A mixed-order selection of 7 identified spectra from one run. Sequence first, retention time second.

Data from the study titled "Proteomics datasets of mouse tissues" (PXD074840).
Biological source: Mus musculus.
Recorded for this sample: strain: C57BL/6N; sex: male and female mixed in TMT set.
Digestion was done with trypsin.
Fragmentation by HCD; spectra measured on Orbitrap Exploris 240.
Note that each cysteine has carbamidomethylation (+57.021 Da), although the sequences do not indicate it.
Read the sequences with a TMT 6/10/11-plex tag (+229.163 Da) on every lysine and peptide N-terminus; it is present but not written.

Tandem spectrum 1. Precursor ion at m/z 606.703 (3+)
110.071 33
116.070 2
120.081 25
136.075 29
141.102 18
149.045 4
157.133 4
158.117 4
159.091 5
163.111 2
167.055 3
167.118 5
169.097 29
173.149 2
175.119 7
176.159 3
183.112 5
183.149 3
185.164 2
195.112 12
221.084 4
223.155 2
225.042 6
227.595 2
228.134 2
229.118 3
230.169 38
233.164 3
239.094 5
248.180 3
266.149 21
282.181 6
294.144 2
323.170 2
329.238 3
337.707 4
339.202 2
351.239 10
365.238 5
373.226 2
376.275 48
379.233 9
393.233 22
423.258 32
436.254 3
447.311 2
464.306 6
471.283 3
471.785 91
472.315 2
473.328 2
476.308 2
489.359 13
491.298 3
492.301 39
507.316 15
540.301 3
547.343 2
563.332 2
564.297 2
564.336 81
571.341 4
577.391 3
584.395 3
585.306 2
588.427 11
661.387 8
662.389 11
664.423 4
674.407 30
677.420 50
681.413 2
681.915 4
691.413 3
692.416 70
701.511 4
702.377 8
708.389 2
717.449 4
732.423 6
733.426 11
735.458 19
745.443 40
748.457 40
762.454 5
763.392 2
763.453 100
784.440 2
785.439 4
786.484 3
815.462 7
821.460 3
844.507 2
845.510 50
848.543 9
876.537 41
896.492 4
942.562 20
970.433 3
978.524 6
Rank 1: YVISAIPPALGMK [confident, 99%]
Peak assignments:
136.075 Imm-Y
141.102 internal PA-CO
167.118 internal PP-CO
169.097 internal PA
195.112 internal PP
230.169 tag ion
266.149 internal PPA
282.181 internal AIP
339.202 internal PALG
365.238 a(1)
376.275 y(1)
379.233 internal AIPP
393.233 b(1)
423.258 y(6)++
436.254 internal PPALG
464.306 a(2)
471.785 y(7)++
492.301 b(2)
507.316 y(2)
564.336 y(3)
577.391 a(3)
664.423 a(4)
674.407 b(4)-H2O
677.420 y(4)
692.416 b(4)
735.458 a(5)
745.443 b(5)-H2O
748.457 y(5)
763.453 b(5)
845.510 y(6)
848.543 a(6)
876.537 b(6)
942.562 y(7)
Elution time: 68.1 minutes

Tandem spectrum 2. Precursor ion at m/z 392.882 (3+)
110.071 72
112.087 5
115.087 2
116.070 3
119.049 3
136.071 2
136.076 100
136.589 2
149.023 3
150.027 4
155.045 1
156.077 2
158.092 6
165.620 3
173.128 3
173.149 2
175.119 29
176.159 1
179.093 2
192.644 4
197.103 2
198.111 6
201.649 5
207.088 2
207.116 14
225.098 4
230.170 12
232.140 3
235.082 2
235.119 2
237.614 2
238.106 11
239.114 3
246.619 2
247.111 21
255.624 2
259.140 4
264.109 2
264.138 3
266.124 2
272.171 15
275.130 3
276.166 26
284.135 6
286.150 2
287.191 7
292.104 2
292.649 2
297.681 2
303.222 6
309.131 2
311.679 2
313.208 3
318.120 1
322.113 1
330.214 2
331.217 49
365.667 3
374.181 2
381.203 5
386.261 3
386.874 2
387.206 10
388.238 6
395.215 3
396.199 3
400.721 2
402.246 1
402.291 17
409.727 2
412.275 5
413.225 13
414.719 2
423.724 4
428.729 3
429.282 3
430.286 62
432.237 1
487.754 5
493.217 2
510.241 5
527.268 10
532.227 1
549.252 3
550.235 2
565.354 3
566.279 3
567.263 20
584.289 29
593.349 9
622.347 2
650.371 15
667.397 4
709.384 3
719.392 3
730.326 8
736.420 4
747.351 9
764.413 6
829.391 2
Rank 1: TVYGNHTR [confident, 99%]
Peak assignments:
110.071 Imm-H
112.087 Imm-R-NH3
136.076 Imm-Y
158.092 y(1)-NH3
175.119 y(1)
198.111 y(3)-H2O++
207.116 y(3)++
230.170 tag ion
239.114 internal HT
255.624 y(4)-NH3++
259.140 y(2)-NH3
264.138 y(4)++
276.166 y(2)
284.135 y(5)-NH3++
292.649 y(5)++
303.222 a(1)
309.131 internal GNH
331.217 b(1)
365.667 y(6)-NH3++
374.181 y(6)++
386.874 precursor-H2O+++
387.206 precursor-NH3+++
395.215 y(3)-H2O
396.199 y(3)-NH3
402.291 a(2)
412.275 b(2)-H2O
413.225 y(3)
430.286 b(2)
510.241 y(4)-NH3
527.268 y(4)
565.354 a(3)
566.279 y(5)-H2O
567.263 y(5)-NH3
584.289 y(5)
593.349 b(3)
650.371 b(4)
730.326 y(6)-NH3
736.420 a(5)
747.351 y(6)
764.413 b(5)
829.391 y(7)-NH3
Elution time: 14.9 minutes

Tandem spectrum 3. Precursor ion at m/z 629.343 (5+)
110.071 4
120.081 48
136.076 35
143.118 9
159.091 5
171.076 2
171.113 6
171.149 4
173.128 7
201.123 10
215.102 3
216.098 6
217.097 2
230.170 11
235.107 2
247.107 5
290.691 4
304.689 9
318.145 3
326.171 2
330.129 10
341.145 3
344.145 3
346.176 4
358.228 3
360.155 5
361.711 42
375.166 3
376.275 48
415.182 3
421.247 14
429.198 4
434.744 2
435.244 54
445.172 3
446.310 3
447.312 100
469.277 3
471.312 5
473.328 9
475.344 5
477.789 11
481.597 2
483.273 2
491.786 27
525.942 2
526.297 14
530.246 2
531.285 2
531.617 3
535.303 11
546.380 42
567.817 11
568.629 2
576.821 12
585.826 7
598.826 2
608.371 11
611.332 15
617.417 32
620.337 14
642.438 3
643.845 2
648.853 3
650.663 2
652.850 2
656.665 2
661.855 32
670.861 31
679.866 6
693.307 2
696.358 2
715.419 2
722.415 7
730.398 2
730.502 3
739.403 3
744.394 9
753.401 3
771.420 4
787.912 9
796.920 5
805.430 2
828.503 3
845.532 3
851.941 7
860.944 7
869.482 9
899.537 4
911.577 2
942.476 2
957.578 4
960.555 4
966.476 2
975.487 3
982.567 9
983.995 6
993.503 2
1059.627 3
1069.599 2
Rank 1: QIHNFISTSTFSQYTVVDDIAVAK [confident, 99%]
Peak assignments:
110.071 Imm-H
120.081 Imm-F
136.076 Imm-Y
143.118 internal AV-CO
171.113 internal AV
173.128 internal IS-CO
201.123 internal IS
215.102 internal VD
216.098 internal SQ
217.097 internal FS-H2O
230.170 tag ion
235.107 internal FS
304.689 b(3)++
330.129 internal VDD
344.145 internal DDI
358.228 b(1)
361.711 b(4)++
376.275 y(1)
415.182 internal DDIA
429.198 internal VVDD
435.244 b(5)++
447.312 y(2)
471.312 b(2)
483.273 b(6)-NH3++
491.786 b(6)++
526.297 b(7)-H2O++
535.303 b(7)++
546.380 y(3)
576.821 b(8)-H2O++
585.826 b(8)++
608.371 b(3)
617.417 y(4)
620.337 b(9)-H2O++
670.861 b(10)-H2O++
679.866 b(10)++
722.415 b(4)
730.502 y(5)
744.394 b(11)-H2O++
753.401 b(11)++
787.912 b(12)-H2O++
796.920 b(12)++
828.503 y(6)-NH3
845.532 y(6)
851.941 b(13)-H2O++
860.944 b(13)++
869.482 b(5)
942.476 b(14)++
960.555 y(7)
982.567 b(6)
983.995 b(15)-H2O++
1059.627 y(8)
1069.599 b(7)
Elution time: 67.4 minutes

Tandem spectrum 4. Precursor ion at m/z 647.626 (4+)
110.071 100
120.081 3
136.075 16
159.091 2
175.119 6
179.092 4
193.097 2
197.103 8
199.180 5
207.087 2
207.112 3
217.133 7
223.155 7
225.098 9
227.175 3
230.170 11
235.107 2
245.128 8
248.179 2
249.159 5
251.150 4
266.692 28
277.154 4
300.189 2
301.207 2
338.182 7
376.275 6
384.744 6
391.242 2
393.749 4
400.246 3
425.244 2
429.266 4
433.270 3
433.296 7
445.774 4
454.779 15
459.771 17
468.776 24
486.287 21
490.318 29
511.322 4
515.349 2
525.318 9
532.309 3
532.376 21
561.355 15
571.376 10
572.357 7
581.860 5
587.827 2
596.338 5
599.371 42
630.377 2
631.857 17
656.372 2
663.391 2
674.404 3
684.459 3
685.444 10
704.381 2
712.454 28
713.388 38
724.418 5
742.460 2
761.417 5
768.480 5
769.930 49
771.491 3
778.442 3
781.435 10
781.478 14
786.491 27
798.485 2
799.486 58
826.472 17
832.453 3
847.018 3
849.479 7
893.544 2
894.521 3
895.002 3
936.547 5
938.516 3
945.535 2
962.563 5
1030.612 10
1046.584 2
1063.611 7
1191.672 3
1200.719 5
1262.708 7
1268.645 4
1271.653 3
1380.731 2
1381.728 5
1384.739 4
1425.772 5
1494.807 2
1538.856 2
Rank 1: AQGLISHIIYAQTLAMDKR [confident, 99%]
Peak assignments:
110.071 Imm-H
136.075 Imm-Y
175.119 y(1)
197.103 internal SH-CO
199.180 internal LI-CO
207.087 internal SH-H2O
207.112 internal YA-CO
223.155 internal HI-CO
225.098 internal SH
227.175 internal LI
230.170 tag ion
235.107 internal YA
249.159 internal IY-CO
251.150 internal HI
266.692 y(2)++
277.154 internal IY
301.207 b(1)
338.182 internal ISH
425.244 y(5)++
429.266 b(2)
459.771 b(7)-H2O++
468.776 b(7)++
486.287 b(3)
515.349 y(2)-NH3
525.318 b(8)++
532.309 y(7)++
532.376 y(2)
571.376 a(4)
581.860 b(9)++
587.827 y(8)-NH3++
596.338 y(8)++
599.371 b(4)
630.377 y(3)-NH3
631.857 y(9)++
663.391 b(10)++
684.459 a(5)
704.381 y(10)-H2O++
712.454 b(5)
713.388 y(10)++
761.417 y(4)-NH3
769.930 y(11)++
771.491 a(6)
778.442 y(4)
781.478 b(6)-H2O
799.486 b(6)
826.472 y(12)++
832.453 y(5)-NH3
849.479 y(5)
895.002 y(13)++
936.547 b(7)
938.516 y(14)++
945.535 y(6)-NH3
962.563 y(6)
1046.584 y(7)-NH3
1063.611 y(7)
1191.672 y(8)
1262.708 y(9)
1425.772 y(10)
1538.856 y(11)
Elution time: 66.7 minutes

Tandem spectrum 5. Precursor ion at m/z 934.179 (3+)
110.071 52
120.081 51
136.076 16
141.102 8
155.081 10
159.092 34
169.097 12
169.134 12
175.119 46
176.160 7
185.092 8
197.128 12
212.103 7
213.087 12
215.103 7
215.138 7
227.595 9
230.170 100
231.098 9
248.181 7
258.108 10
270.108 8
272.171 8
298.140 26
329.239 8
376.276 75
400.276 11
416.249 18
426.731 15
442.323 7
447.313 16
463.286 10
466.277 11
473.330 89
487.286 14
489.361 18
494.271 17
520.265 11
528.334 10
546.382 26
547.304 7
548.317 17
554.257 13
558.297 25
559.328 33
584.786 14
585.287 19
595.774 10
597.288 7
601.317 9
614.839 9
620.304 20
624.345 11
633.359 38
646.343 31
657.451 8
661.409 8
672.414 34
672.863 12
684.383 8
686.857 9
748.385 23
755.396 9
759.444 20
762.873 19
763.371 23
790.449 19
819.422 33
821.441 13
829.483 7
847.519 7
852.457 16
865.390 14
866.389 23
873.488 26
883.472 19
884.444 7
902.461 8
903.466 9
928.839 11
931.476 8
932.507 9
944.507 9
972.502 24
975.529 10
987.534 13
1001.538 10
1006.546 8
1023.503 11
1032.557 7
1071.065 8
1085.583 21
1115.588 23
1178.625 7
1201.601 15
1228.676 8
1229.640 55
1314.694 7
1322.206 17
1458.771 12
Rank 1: WAHLDIAGVMTNKDEIPYLR [confident, 99%]
Peak assignments:
110.071 Imm-H
136.076 Imm-Y
159.092 Imm-W
175.119 y(1)
230.170 tag ion
416.249 b(1)
426.731 b(5)++
487.286 b(2)
547.304 b(8)++
548.317 y(4)
624.345 b(3)
661.409 y(5)
790.449 y(6)
852.457 b(5)
1032.557 y(16)++
Elution time: 67.9 minutes

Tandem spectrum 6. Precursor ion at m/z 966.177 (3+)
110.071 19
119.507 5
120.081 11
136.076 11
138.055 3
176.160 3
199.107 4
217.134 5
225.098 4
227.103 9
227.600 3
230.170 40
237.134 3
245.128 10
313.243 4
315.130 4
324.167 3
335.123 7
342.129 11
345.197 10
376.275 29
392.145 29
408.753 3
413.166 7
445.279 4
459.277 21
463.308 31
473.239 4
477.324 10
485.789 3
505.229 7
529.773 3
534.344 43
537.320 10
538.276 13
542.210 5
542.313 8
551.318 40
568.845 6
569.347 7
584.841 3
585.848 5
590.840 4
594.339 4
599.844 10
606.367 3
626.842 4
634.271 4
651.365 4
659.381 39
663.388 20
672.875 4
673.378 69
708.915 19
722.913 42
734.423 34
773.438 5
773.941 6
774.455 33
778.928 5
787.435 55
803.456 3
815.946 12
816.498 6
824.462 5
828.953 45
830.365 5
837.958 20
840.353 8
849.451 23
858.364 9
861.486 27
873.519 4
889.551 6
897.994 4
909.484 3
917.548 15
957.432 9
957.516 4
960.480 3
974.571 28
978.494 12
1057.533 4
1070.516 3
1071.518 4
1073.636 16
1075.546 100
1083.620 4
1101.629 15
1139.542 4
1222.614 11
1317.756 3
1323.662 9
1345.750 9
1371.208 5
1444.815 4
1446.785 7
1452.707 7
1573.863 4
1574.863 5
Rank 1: DKNTPSPFVETFPEDAEASK [confident, 99%]
Peak assignments:
120.081 Imm-F
199.107 internal TP
217.134 internal PF-CO
227.103 internal PE
230.170 tag ion
245.128 internal PF
342.129 internal PED
345.197 b(1)
376.275 y(1)
408.753 b(3)++
413.166 internal PEDA
459.277 b(4)++
463.308 y(2)
473.239 internal PFVE
534.344 y(3)
538.276 y(8)++
542.210 internal PEDAE
542.313 b(6)-H2O++
551.318 b(6)++
590.840 b(7)-H2O++
599.844 b(7)++
663.388 y(4)
673.378 b(8)++
722.913 b(9)++
734.423 y(5)
778.928 b(10)-NH3++
787.435 b(10)++
816.498 b(3)
828.953 b(11)-H2O++
837.958 b(11)++
849.451 y(6)
889.551 a(4)
917.548 b(4)
960.480 y(7)-H2O
978.494 y(7)
1057.533 y(8)-H2O
1073.636 a(6)
1075.546 y(8)
1083.620 b(6)-H2O
1101.629 b(6)
1222.614 y(9)
1317.756 a(8)
1323.662 y(10)
1345.750 b(8)
1444.815 b(9)
1452.707 y(11)
1573.863 b(10)
1574.863 b(10) iso1
Elution time: 51.8 minutes

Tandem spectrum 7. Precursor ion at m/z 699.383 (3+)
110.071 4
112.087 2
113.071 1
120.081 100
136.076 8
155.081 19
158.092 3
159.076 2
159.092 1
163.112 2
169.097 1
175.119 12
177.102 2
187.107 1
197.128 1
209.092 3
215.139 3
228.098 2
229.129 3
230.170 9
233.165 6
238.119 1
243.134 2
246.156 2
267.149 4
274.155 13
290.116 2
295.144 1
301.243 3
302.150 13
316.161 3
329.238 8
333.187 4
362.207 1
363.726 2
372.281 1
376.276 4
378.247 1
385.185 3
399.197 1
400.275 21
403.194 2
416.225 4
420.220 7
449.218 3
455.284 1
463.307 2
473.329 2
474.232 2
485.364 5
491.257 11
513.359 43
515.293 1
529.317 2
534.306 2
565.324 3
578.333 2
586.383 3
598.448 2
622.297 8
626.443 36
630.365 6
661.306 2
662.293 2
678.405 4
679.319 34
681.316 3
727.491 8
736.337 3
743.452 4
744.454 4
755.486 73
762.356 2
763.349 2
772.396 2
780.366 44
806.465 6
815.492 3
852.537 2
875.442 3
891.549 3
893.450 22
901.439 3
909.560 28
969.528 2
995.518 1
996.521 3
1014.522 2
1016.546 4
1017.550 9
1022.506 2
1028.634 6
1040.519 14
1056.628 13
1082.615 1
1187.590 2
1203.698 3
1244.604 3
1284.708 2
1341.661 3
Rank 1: VAIIEPGFFLTGMASSAR [confident, 99%]
Peak assignments:
112.087 Imm-R-NH3
120.081 Imm-F
155.081 internal PG
158.092 y(1)-NH3
159.076 internal TG
175.119 y(1)
197.128 internal LT-H2O
215.139 internal LT
229.129 y(2)-NH3
230.170 tag ion
243.134 internal IE
246.156 y(2)
267.149 internal FF-CO
290.116 internal TGM
295.144 internal FF
301.243 a(1)
302.150 internal PGF
316.161 y(3)-NH3
329.238 b(1)
333.187 y(3)
362.207 internal FLT
372.281 a(2)
400.275 b(2)
403.194 y(4)-NH3
420.220 y(4)
449.218 internal PGFF
474.232 y(5)-NH3
485.364 a(3)
491.257 y(5)
513.359 b(3)
598.448 a(4)
622.297 y(6)
626.443 b(4)
661.306 y(7)-H2O
662.293 y(7)-NH3
679.319 y(7)
727.491 a(5)
755.486 b(5)
762.356 y(8)-H2O
780.366 y(8)
852.537 b(6)
875.442 y(9)-H2O
891.549 b(7)-H2O
893.450 y(9)
909.560 b(7)
1022.506 y(10)-H2O
1028.634 a(8)
1040.519 y(10)
1056.628 b(8)
1187.590 y(11)
1203.698 b(9)
1244.604 y(12)
1341.661 y(13)
Elution time: 80.3 minutes